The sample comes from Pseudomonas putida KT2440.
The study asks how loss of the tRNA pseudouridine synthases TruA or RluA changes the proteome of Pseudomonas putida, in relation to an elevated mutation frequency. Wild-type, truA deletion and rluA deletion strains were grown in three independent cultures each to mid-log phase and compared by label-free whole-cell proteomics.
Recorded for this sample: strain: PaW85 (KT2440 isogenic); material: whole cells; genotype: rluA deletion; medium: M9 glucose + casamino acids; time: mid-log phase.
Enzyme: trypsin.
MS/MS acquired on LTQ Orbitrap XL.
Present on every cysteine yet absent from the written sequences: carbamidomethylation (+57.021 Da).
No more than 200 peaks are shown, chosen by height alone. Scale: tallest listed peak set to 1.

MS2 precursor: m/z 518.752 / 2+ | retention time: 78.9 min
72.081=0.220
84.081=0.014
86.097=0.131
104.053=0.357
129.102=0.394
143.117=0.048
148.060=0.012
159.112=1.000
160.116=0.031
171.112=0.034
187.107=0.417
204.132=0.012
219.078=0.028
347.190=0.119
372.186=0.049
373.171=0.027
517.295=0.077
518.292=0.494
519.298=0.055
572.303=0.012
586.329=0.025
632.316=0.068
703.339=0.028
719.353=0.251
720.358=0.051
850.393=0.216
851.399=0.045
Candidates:
#1 SVMSDGLKAE	0.99
Modified residues: none
Theoretical neutral mass: 1035.4907 Da
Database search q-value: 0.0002
Organism: Pseudomonas putida
Annotation: 148.060: y1; 347.190: y3; 632.316: y6; 719.353: y7; 850.393: y8; 187.107: b2; 159.112: a2; 143.117: int. GL-CO; 171.112: int. GL; 219.078: int. MS; 373.171: int. SDGL; 72.081: immonium V; 84.081: immonium K-NH3; 86.097: immonium L/I; 104.053: immonium M; 160.116: a2 isotope; 720.358: y7 isotope; 851.399: y8 isotope